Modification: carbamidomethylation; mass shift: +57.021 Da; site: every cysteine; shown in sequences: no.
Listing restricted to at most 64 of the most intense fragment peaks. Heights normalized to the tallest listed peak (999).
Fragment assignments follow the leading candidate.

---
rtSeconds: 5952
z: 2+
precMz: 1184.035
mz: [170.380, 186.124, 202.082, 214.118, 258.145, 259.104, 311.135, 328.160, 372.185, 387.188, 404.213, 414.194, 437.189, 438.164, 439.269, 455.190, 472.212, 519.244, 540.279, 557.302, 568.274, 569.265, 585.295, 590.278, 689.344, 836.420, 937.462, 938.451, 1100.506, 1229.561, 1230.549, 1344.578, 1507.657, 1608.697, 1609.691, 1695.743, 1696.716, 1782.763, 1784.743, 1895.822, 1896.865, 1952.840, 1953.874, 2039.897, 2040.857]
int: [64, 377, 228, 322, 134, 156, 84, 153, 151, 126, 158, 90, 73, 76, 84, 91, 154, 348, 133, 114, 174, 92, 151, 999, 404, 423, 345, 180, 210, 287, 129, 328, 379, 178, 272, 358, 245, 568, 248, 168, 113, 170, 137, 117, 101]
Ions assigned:
404.213 → y3 +QEK
519.244 → y4 +D
590.278 → y5 +A
689.344 → y6 +V
836.420 → y7 +F
937.462 → y8 +T
1100.506 → y9 +Y
1229.561 → y10 +E
1344.578 → y11 +D
1507.657 → y12 +Y
1608.697 → y13 +T
1695.743 → y14 +S
1782.763 → y15 +S
1895.822 → y16 +L
1952.840 → y17 +G
2039.897 → y18 +S
214.118 → b2 +NV
328.160 → b3 +N
472.212 → b5 +SG
585.295 → b6 +L
258.145 → y2-H2O
387.188 → y3-NH3
311.135 → b3-NH3
455.190 → b5-NH3
568.274 → b6-NH3
186.124 → a2
557.302 → a6
202.082 → int. NS
259.104 → int. NSG
372.185 → int. NSGL
414.194 → int. VADQ
1609.691 → y13 13C
Putative peptide: NVNSGLSSTYDEYTFVADQEK
Confidence in the match: firm
Alternative assignments: nothing close
Modified residues: none; Calculated monoisotopic mass: 2366.0550 Da; Explained intensity: 83%; Backbone bonds with an ion: 17 of 20; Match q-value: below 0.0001; Protein: Transporter involved in surfactin self-resistance (BATR1942_00890, A0ABM5LTE9); Protein positions: 726-746; Observed mass: 2366.055 Da

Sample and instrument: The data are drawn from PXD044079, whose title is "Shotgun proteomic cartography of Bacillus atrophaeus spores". Source organism: Bacillus atrophaeus ATCC 9372. Recorded for this sample: strain: ATCC 9372; material: spores; extract: SDS-PAGE single band, trypsin digest. Enzyme: trypsin. MS instrument: Q Exactive HF.